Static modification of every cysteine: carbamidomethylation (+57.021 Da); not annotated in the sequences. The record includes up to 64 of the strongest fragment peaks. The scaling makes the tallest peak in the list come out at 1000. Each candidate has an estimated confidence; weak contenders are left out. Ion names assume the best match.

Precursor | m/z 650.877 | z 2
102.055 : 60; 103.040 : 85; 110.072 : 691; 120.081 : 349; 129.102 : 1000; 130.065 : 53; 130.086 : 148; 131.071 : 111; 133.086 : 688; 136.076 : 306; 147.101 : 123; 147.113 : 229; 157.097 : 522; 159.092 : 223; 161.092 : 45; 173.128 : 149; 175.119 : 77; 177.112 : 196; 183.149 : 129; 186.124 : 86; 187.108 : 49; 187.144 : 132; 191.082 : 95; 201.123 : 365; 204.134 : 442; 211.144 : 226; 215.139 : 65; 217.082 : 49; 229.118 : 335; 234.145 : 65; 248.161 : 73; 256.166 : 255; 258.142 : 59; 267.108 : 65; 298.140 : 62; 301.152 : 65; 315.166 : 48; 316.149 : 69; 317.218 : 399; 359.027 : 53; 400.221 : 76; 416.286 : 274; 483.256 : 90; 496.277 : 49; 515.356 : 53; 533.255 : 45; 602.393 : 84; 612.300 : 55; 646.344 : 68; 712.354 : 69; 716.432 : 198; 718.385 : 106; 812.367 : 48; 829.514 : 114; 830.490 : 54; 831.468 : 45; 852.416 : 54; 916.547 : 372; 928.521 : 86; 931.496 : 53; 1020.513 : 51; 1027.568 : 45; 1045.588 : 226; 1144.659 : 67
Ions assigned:
| m/z | ion |
|---|---|
| 102.055 | imm(E) |
| 129.102 | a2 |
| 130.086 | y1-NH3 |
| 147.113 | y1 |
| 157.097 | b2 |
| 173.128 | internal SL-CO |
| 186.124 | y2-H2O |
| 187.108 | y2-NH3 |
| 201.123 | internal SL |
| 204.134 | y2 |
| 217.082 | internal ES |
| 229.118 | internal VE |
| 256.166 | b3 |
| 298.140 | internal VES-H2O |
| 301.152 | internal NSV |
| 315.166 | internal SLN |
| 316.149 | internal VES |
| 317.218 | y3 |
| 400.221 | internal NSVV |
| 416.286 | y4 |
| 515.356 | y5 |
| 602.393 | y6 |
| 716.432 | y7 |
| 829.514 | y8 |
| 916.547 | y9 |
| 1045.588 | y10 |
| 1144.659 | y11 |
Best match: GVVESLNSVVLGK
P(correct): 99%
Mods: none; Elemental formula: C57H101N15O19; Monoisotopic mass: 1299.7398 Da; Matched intensity: 55%; Bonds covered: 11 of 12; Precursor neutral mass: 1299.739 Da

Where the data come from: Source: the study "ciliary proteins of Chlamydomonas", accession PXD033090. The sample was taken from Chlamydomonas reinhardtii. Experimental condition: strain: 21gr (CC-1690, mt+); genotype: wild type; material: cilia. The proteins were cleaved with trypsin. Spectra were recorded on Q Exactive HF using HCD fragmentation.